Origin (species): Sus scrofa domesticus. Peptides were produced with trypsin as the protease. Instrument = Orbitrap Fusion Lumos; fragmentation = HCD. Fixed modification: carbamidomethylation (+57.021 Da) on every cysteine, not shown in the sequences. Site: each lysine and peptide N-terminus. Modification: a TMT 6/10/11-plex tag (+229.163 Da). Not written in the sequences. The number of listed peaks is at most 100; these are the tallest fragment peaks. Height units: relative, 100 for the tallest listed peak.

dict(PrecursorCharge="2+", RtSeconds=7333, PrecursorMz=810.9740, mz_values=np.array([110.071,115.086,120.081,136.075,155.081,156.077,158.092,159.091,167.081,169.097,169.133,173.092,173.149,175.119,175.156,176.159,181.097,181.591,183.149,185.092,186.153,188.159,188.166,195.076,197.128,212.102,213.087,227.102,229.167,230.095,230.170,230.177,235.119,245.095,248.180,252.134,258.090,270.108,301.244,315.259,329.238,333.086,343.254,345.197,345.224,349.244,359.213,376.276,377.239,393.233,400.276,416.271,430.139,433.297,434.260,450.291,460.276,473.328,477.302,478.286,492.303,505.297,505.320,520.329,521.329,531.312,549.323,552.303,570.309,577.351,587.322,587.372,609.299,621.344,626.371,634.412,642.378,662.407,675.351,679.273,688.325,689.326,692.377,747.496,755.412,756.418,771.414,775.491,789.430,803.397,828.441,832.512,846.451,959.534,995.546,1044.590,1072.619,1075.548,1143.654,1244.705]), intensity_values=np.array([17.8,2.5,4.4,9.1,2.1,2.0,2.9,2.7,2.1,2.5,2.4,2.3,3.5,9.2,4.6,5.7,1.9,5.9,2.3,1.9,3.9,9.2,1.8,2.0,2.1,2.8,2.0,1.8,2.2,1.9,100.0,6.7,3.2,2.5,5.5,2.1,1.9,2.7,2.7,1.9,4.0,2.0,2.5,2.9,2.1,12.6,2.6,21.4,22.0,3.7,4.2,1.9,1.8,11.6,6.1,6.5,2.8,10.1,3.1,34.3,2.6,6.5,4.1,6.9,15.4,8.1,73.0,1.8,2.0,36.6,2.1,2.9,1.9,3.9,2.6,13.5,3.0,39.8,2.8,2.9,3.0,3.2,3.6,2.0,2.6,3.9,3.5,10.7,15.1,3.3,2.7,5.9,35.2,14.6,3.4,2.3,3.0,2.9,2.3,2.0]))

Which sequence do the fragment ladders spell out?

The neutral mass of the precursor (m/z 810.9740, 2+) is 1619.933 Da.

The y-ion series, read from the C-terminus, with a start of 19.018 (water plus a proton):
y1 376.276: +357.258 = K(+229.16)
y2 433.297: +57.021 = G
y3 520.329: +87.032 = S
y4 577.351: +57.022 = G
y5 692.377: +115.026 = possibly D
y6 789.430: +97.053 = P
y7 846.451: +57.021 = G
y8 959.534: +113.083 = L/I
y9 1072.619: +113.085 = L/I
y10 1143.654: +71.035 = A
y11 1244.705: +101.051 = T
From the final y ion to the whole peptide (MH+): 376.24 = F with the terminal +229.16

Starting from a proton (1.007), the b series reads from the N-terminus:
b1 377.239: +376.232 = F with the terminal +229.16
b2 478.286: +101.047 = T
b3 549.323: +71.037 = A
b4 662.407: +113.084 = L/I
b5 775.491: +113.084 = L/I
b6 832.512: +57.021 = G
b8 1044.590: +212.078 = maybe D + P; order not shown

Result: FTALLGP<115.026>GSGK, incomplete where a mass is shown. Any L could be I.

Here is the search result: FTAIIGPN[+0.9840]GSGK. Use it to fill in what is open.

N[+0.9840] weighs 115.027, for the gap of 115.026.
Whole peptide: calculated 1619.929 Da, measured 1619.933.

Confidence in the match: 99%
Peaks accounted for: 376.28 y1, 433.30 y2, 520.33 y3, 577.35 y4, 692.38 y5, 789.43 y6, 846.45 y7, 959.53 y8, 1072.62 y9, 1143.65 y10, 1244.71 y11, 377.24 b1, 478.29 b2, 549.32 b3, 662.41 b4, 775.49 b5, 832.51 b6, 1044.59 b8, 416.27 y2-NH3, 675.35 y5-NH3, 771.41 y6-H2O, 828.44 y7-H2O, 460.28 b2-H2O, 531.31 b3-H2O, 349.24 a1, 450.29 a2, 521.33 a3, 634.41 a4, 747.50 a5, 155.08 internal-GP, 173.09 internal-TA, 185.09 internal-PN[+0.9840]-CO, 213.09 internal-PN[+0.9840], 270.11 internal-GPN[+0.9840], 120.08 F immonium, 230.17 whole tag